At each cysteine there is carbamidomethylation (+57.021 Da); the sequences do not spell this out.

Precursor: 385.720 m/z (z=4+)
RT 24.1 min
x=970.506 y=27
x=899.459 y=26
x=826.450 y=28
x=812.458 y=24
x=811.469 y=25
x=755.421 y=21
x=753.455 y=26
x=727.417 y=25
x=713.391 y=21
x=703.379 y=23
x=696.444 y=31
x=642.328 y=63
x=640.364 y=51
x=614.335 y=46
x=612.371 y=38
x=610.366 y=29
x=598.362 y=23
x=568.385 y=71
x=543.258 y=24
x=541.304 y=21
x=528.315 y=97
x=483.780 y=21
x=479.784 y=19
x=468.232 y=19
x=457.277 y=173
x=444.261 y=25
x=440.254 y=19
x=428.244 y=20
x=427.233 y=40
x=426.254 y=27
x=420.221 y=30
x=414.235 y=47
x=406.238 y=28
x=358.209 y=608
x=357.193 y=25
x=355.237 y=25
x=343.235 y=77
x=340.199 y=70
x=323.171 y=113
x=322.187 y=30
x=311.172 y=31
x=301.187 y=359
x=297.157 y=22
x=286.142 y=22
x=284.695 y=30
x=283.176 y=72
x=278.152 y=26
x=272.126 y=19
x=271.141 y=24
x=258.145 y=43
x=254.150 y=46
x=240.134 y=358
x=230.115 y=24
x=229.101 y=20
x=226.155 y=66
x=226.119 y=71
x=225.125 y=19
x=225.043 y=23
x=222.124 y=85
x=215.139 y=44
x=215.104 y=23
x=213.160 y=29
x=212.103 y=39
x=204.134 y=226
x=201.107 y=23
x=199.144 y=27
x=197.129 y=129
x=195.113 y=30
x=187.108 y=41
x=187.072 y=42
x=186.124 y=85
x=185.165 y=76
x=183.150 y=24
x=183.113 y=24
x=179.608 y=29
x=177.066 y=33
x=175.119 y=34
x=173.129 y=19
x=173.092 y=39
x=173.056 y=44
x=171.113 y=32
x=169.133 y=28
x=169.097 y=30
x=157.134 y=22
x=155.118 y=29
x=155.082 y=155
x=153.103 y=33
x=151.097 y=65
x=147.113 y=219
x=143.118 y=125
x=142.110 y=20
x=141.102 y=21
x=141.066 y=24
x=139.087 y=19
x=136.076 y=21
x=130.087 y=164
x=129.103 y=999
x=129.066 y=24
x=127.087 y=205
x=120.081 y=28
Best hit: EKPMKGEVIAVGPGK
Certainty: secure, 99%
Not ruled out: n/a
Chemical formula: C68H118N18O20S | Calculated monoisotopic mass: 1538.8490 Da | Share of listed intensity explained: 59% | Bonds covered: 9 of 14 | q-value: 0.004 | Observed mass: 1538.851 Da | Residues whose order the peaks leave open: E1-K2, P3-K5, G6-V8
Assigned peaks: 129.103 y1-H2O | 130.087 y1-NH3 | 147.113 y1 | 151.097 y3++ | 169.097 b3-H2O++ | 179.608 y4++ | 186.124 y2-H2O | 187.108 y2-NH3 | 204.134 y2 | 212.103 internal GPG | 240.134 b2-H2O | 254.150 internal VGP | 258.145 b2 | 283.176 y3-H2O | 286.142 internal GEV | 301.187 y3 | 311.172 internal VGPG | 340.199 y4-H2O | 358.209 y4 | 414.235 internal KGEV | 426.254 y9-H2O++ | 428.244 y13+++ | 440.254 y5-NH3 | 457.277 y5 | 468.232 b4-H2O | 528.315 y6 | 543.258 internal PMKGE | 614.335 b5 | 642.328 internal PMKGEV | 899.459 b8

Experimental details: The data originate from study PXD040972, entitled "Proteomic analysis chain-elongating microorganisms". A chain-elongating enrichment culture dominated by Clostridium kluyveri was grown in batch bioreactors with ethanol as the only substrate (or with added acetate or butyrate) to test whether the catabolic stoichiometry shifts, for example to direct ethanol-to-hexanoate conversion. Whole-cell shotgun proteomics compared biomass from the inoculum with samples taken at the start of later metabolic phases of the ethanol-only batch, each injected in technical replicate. The peptides come from proteins digested with trypsin. Data were collected with HCD fragmentation on Q Exactive.